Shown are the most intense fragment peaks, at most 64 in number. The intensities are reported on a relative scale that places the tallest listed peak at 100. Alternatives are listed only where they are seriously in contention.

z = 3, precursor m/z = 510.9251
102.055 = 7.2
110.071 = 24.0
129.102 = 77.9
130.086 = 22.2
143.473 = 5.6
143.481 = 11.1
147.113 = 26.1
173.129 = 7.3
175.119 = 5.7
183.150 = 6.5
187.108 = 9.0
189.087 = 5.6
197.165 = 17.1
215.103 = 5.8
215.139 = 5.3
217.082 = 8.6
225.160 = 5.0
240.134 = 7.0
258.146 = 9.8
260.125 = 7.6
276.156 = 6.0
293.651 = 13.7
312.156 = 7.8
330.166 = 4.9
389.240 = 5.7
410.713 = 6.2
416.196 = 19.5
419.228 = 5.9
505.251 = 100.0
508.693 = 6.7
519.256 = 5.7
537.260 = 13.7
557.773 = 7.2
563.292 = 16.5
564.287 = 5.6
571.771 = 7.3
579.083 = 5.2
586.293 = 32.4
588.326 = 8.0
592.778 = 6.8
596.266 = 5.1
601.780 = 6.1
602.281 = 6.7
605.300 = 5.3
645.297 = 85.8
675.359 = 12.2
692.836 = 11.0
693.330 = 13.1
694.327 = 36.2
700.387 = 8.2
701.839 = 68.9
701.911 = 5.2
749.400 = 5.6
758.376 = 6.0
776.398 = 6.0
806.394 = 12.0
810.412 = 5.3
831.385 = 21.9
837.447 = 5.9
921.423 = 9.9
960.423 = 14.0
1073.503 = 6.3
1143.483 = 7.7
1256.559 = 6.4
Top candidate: KLSELEHMC[Propionamide]LEK, likely
Precursor neutral mass: 1529.753 Da
Ion assignments: {"parent-NH3^3": 505.251, "y10^2": 645.297, "y1-H2O": 129.102, "y11^2": 701.839, "y5": 694.327, "y1": 147.113, "imm. H": 110.071, "y1-NH3": 130.086, "y6": 831.385, "y6^2": 416.196, "y7": 960.423, "y8^2": 537.260, "y11-NH3^2": 693.330, "b11^2": 692.836, "y2-H2O": 258.146, "int. SE": 217.082, "b6": 700.387, "int. LSE-H2O": 312.156, "b9^2": 571.771, "imm. E": 102.055, "y9-H2O^2": 592.778, "y9^2 13C": 602.281, "y8": 1073.503, "b7-NH3^2": 410.713, "y9^2": 601.780, "y2": 276.156, "b7^2": 419.228, "b7": 837.447, "y3": 389.240, "int. SE-CO": 189.087, "b2-NH3": 225.160, "int. LSE": 330.166}

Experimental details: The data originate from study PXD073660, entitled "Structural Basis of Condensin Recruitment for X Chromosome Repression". The sample was prepared from Caenorhabditis elegans. Sample details: treatment: BS3 cross-linking; dose: 0.5 mM BS3; extract: in-gel trypsin digest of cross-linked bands. Protein digestion was performed with trypsin. Acquisition was done on Orbitrap Ascend.